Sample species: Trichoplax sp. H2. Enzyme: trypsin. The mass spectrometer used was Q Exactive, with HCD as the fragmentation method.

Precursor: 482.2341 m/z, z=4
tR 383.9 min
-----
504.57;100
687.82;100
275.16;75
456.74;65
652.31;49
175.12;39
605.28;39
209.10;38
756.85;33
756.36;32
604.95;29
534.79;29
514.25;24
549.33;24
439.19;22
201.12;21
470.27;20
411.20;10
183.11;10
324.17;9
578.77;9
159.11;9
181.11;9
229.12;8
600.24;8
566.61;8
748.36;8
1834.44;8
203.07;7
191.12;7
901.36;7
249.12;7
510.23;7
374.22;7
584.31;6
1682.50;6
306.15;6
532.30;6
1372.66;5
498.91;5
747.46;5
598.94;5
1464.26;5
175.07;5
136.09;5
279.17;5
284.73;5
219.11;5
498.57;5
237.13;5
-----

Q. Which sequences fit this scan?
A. IDSVHAFEDFTDAFRR 0.99

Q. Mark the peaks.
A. 175.07 -> internal DS-CO | 175.12 -> y1 | 181.11 -> internal HA-CO | 191.12 -> internal AF-CO | 201.12 -> a2 | 203.07 -> internal DS | 209.10 -> internal HA | 219.11 -> internal AF | 229.12 -> b2 | 237.13 -> internal VH | 249.12 -> internal FT | 275.16 -> y4^2 | 324.17 -> y5-NH3^2 | 439.19 -> internal DSVH | 456.74 -> y7^2 | 504.57 -> y12^3 | 514.25 -> y8^2 | 532.30 -> y4-NH3 | 549.33 -> y4 | 566.61 -> y14^3 | 578.77 -> y9^2 | 604.95 -> y15^3 | 605.28 -> y15^3 iso1 | 652.31 -> y10^2 | 687.82 -> y11^2 | 748.36 -> y6-NH3 | 756.36 -> y12^2

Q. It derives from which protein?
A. Enoyl reductase (ER) domain-containing protein (TRIADDRAFT_63385, B3S6Q1, Trichoplax adhaerens), residues 204 to 219.